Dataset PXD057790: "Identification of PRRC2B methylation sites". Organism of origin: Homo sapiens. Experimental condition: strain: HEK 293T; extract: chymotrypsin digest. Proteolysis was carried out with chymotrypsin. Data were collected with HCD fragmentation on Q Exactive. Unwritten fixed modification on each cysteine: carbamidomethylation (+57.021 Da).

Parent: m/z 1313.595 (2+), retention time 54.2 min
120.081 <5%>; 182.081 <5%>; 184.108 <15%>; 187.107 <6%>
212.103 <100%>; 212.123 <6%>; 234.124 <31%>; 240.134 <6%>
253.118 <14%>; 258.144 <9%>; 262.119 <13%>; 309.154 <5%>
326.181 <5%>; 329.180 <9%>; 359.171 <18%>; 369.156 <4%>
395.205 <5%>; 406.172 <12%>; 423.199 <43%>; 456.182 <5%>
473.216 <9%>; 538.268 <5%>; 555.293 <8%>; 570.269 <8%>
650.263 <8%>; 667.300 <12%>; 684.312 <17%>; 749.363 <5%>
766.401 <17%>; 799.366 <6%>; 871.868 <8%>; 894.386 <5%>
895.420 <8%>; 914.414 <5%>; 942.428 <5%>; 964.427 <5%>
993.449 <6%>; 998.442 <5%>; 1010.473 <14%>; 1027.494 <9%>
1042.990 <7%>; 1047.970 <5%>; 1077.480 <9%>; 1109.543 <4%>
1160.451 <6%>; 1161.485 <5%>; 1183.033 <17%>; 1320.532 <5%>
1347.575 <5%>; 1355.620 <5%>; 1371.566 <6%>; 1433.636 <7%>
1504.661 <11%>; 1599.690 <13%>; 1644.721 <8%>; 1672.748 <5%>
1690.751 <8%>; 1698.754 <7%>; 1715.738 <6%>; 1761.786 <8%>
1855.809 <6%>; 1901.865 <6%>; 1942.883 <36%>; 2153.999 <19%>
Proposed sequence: NFPNPNPFVEDDMDKNEIASVAY (high, 99%)
Modifications: none
Intensity explained: 50%
Peak labels:
120.081 <5%> F immonium; 182.081 <5%> y1; 184.108 <15%> unknown; 187.107 <6%> unknown
212.103 <100%> unknown; 212.123 <6%> unknown; 234.124 <31%> a2; 240.134 <6%> ASV-H2O internal
253.118 <14%> y2; 258.144 <9%> ASV internal; 262.119 <13%> b2; 309.154 <5%> PNP internal
326.181 <5%> unknown; 329.180 <9%> ASVA internal; 359.171 <18%> b3; 369.156 <4%> unknown
395.205 <5%> unknown; 406.172 <12%> unknown; 423.199 <43%> PNPN internal; 456.182 <5%> b4-NH3
473.216 <9%> b4; 538.268 <5%> unknown; 555.293 <8%> PNPFV internal; 570.269 <8%> b5
650.263 <8%> unknown; 667.300 <12%> unknown; 684.312 <17%> b6; 749.363 <5%> unknown
766.401 <17%> unknown; 799.366 <6%> unknown; 871.868 <8%> b15-H2O++; 894.386 <5%> unknown
895.420 <8%> unknown; 914.414 <5%> y16-H2O++; 942.428 <5%> unknown; 964.427 <5%> unknown
993.449 <6%> unknown; 998.442 <5%> unknown; 1010.473 <14%> b9-NH3; 1027.494 <9%> b9
1042.990 <7%> unknown; 1047.970 <5%> unknown; 1077.480 <9%> y19++; 1109.543 <4%> y10
1160.451 <6%> unknown; 1161.485 <5%> unknown; 1183.033 <17%> y21++; 1320.532 <5%> unknown
1347.575 <5%> unknown; 1355.620 <5%> y12; 1371.566 <6%> unknown; 1433.636 <7%> unknown
1504.661 <11%> unknown; 1599.690 <13%> y14; 1644.721 <8%> unknown; 1672.748 <5%> unknown
1690.751 <8%> unknown; 1698.754 <7%> y15; 1715.738 <6%> unknown; 1761.786 <8%> unknown
1855.809 <6%> unknown; 1901.865 <6%> unknown; 1942.883 <36%> y17; 2153.999 <19%> y19